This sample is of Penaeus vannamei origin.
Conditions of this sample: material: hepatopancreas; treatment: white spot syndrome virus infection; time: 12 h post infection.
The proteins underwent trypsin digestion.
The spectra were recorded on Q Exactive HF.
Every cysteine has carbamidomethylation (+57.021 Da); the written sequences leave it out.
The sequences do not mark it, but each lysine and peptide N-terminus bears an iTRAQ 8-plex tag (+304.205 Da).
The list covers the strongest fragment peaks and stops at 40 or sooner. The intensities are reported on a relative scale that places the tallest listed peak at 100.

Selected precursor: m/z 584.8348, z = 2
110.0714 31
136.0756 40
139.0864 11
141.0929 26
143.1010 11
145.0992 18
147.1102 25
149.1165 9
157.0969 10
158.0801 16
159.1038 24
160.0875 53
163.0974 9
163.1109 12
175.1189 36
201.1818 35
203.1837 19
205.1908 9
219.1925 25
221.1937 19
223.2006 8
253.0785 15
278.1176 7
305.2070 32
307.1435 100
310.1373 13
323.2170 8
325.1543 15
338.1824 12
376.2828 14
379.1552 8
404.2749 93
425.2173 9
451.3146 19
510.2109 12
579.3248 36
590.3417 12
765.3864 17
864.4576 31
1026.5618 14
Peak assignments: 175.1189: y1+ | 579.3248: y5+ | 765.3864: y7+ | 404.2749: b1+ | 590.3417: b3+ | 376.2828: a1+
Best match: VADFGLSR (85%) / another sequence or form (15%)
Modifications: only the fixed ones; Molecular formula: C45[13C]7H85N14[15N]O15; Share of listed intensity explained: 23%; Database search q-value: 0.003; Protein match: non-specific protein-tyrosine kinase (C7M84_011699, A0A3R7Q6T3)